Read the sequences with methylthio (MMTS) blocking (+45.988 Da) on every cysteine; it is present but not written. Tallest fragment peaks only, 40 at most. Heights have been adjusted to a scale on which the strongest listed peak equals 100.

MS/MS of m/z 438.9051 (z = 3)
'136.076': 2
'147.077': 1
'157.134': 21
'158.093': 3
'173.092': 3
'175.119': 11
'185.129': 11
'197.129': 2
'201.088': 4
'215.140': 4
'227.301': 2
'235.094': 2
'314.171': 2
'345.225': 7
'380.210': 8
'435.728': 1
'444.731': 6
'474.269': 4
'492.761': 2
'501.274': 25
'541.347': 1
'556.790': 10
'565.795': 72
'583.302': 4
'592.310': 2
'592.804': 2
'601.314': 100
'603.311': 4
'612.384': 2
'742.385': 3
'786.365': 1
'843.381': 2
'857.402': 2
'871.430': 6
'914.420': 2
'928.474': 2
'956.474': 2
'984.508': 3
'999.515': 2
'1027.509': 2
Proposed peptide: LAELEREEGIR (secure, 99%)
Modified residues: none; Theoretical neutral mass: 1313.6939 Da; Matched intensity: 91%; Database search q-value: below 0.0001; Order not fixed by the main ion series: none
Peaks accounted for: y10++ (601.314); y9++ (565.795); y8++ (501.274); a2+ (157.134); y1+ (175.119); b2+ (185.129); y9-H2O++ (556.790); y6++ (380.210); y3+ (345.225); y7++ (444.731); y7-NH3+ (871.430); y4+ (474.269); internal AE (201.088); y5+ (603.311); y6-NH3+ (742.385); internal AE-CO (173.092); y1-NH3+ (158.093); y8-NH3+ (984.508); b9+ (1027.509); a9+ (999.515); y8-NH3++ (492.761); b3+ (314.171); y10-NH3++ (592.804); y10-H2O++ (592.310); y7-H2O++ (435.728)

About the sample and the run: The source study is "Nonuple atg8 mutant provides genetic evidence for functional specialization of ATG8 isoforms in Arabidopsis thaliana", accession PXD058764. Sample from Arabidopsis thaliana. Recorded for this sample: strain: Col-0; material: seedlings, 7-day-old; extract: streptavidin pull-down of biotinylated proteins, on-bead trypsin digest. Protein digestion was performed with trypsin. Fragmentation was carried out by HCD, with Orbitrap Exploris 480 as the instrument.